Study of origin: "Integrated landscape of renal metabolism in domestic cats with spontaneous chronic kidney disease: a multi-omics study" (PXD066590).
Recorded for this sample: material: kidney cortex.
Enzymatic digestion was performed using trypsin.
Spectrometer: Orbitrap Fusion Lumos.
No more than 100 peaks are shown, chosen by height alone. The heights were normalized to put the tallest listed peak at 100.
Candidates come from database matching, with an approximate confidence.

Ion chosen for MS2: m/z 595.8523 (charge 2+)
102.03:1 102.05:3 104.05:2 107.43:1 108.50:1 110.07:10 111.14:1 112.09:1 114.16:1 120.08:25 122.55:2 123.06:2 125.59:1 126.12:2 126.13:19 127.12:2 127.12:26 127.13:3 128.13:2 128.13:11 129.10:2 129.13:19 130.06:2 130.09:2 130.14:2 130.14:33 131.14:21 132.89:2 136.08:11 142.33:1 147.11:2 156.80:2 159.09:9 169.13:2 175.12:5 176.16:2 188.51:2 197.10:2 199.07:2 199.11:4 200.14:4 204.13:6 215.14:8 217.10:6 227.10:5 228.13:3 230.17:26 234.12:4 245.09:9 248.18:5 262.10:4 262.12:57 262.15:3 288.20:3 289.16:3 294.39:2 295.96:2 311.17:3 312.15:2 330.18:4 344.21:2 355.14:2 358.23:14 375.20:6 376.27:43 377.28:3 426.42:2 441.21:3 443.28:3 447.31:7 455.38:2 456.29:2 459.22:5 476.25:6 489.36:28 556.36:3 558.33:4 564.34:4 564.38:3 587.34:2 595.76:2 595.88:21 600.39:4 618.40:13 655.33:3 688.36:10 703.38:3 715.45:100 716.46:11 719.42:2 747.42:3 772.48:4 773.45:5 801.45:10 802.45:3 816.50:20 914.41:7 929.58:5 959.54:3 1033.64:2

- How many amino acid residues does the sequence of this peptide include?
  8 residues in total.

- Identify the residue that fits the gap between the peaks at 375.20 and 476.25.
  The spacing comes out at 101.05. That corresponds to threonine (T), residue mass 101.05.

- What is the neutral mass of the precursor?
  1189.690 Da, calculated as (m/z − 1.00728) × 2.

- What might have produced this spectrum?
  {"FNITPEIK(+229.16)": "near certain"}

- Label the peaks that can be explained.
  - 376.27: y1
- 489.36: y2
- 618.40: y3
- 715.45: y4
- 358.23: y4^2
- 816.50: y5
- 929.58: y6
- 262.12: b2
- 375.20: b3
- 476.25: b4
- 600.39: y3-H2O
- 456.29: y6-H2O^2
- 245.09: b2-NH3
- 459.22: b4-NH3
- 234.12: a2
- 587.34: prec-NH3^2
- 199.11: TP internal
- 200.14: NI-CO internal
- 215.14: IT internal
- 227.10: PE internal
- 228.13: NI internal
- 102.05: imm E
- 120.08: imm F
- 230.17: whole tag
- 126.12: tag reporter
- 126.13: tag reporter
- 127.12: tag reporter
- 127.12: tag reporter
- 127.13: tag reporter
- 128.13: tag reporter
- 128.13: tag reporter
- 129.13: tag reporter
- 130.14: tag reporter
- 130.14: tag reporter
- 131.14: tag reporter
- 377.28: y1 13C
- 716.46: y4 13C